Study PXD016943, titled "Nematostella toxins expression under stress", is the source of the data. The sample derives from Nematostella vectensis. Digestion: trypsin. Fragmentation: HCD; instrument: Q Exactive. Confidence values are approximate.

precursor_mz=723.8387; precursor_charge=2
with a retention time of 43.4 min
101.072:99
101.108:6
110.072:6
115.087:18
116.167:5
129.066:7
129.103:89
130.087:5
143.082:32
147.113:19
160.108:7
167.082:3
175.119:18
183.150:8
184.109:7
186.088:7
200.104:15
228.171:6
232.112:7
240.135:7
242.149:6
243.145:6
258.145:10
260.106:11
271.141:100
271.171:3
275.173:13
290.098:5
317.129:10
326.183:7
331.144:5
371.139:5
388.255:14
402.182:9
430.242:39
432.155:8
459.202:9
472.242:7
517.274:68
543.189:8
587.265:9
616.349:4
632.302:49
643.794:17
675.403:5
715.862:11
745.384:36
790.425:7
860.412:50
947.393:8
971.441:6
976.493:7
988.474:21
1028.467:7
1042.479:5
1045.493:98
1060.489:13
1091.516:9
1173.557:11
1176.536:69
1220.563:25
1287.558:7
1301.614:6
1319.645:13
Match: AAQMGQDIDSPSAR
Chance of being right: 99%
Modifications: none; Molecular formula: C57H95N19O23S; Calculated monoisotopic mass: 1445.6569 Da; Error: +4.1 ppm; Backbone bonds with an ion: 10 of 13; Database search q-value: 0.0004; Source protein: Metalloendopeptidase (NEMVEDRAFT_v1g104208, A7S4I5); Position in protein: 20-33; Protein's organism: Nematostella vectensis; Observed mass: 1445.663 Da; Cleavage: one end was not made by the enzyme
Marked peaks:
ion	m/z
immonium Q	101.072
a2	115.087
b2	143.082
y1	175.119
int. GQ	186.088
int. AQ	200.104
int. QM-28	232.112
a3	243.145
int. QM	260.106
b3	271.141
int. QMG	317.129
int. AQM	331.144
b4	402.182
y4	430.242
int. MGQD	432.155
b5	459.202
y5	517.274
b6	587.265
y6	632.302
y12-18(2+)	643.794
y7	745.384
y8	860.412
y9-17	971.441
y9	988.474
y10-17	1028.467
y10	1045.493
y11	1176.536
y12-17	1287.558